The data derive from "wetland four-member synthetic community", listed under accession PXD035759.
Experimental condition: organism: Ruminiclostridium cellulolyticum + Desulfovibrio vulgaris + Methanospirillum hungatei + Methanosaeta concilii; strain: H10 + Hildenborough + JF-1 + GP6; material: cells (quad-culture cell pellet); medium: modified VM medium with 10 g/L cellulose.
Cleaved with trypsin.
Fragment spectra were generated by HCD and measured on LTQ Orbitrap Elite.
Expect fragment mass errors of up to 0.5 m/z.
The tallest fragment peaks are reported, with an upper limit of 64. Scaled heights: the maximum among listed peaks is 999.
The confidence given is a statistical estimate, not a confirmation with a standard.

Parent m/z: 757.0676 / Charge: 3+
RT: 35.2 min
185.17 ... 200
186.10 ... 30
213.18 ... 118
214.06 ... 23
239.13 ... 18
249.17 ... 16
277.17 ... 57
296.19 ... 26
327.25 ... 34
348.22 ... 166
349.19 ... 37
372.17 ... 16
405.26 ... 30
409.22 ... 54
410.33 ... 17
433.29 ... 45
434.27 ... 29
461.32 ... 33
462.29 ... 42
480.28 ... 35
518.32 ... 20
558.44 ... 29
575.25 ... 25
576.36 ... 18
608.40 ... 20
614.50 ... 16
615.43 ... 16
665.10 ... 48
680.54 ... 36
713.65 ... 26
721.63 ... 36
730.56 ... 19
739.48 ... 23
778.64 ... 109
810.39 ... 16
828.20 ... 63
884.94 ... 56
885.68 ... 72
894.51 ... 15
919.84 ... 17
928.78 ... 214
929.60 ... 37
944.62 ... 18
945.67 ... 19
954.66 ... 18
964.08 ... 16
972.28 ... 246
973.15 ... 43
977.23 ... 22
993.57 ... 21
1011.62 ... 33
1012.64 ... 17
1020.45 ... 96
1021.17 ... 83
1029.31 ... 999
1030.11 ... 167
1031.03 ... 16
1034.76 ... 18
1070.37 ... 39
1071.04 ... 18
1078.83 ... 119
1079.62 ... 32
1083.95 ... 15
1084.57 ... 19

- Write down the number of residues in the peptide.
  Number of residues: 20.

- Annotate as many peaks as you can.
    608.40 y10++
  778.64 y13++
  884.94 y15++
  928.78 y16++
  972.28 y17++
  1029.31 y18++
  1078.83 y19++
  213.18 b2
  828.20 b8
  185.17 a2
  1020.45 y18-NH3++ or y18-H2O++

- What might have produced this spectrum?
  - IVNSSNVNIIEINEGDNRIR	very high, 99%